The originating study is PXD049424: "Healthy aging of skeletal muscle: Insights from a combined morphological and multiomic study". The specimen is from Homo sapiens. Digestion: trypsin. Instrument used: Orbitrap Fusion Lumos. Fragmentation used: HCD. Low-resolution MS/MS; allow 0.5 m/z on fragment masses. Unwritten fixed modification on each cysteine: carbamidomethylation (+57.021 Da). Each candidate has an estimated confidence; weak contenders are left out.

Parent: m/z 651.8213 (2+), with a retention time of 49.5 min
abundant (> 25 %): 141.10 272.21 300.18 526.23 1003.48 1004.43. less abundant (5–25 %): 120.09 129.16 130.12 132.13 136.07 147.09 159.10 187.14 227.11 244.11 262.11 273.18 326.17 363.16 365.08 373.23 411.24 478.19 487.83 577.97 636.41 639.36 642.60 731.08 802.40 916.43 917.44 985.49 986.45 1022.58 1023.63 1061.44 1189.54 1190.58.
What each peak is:
y1 147.09
y2 262.11
y3 363.16
y4 526.23
y5 639.36
y6 802.40
y7 916.43
y8 1003.48
y9 1189.54
b2 300.18
y1-H2O 129.16
y1-NH3 130.12
y2-H2O 244.11
y8-H2O 985.49
y8-NH3 986.45
a2 272.21
a5 636.41
precursor-H2O(2+) 642.60
imm. Y 136.07
imm. W 159.10
y7 isotope 917.44
y8 isotope 1004.43
y9 isotope 1190.58
Candidate: LWSNYLYTDK
Certainty: very high
Alternative assignments: -
PTMs: none | Molecular formula: C62H87N13O18 | Calculated mass: 1301.6292 Da | Bonds covered: 9 of 9 | Source protein: Nebulin (NEB, P20929) | Protein positions: 6821-6830 | Species: Homo sapiens | Neutral mass: 1301.628 Da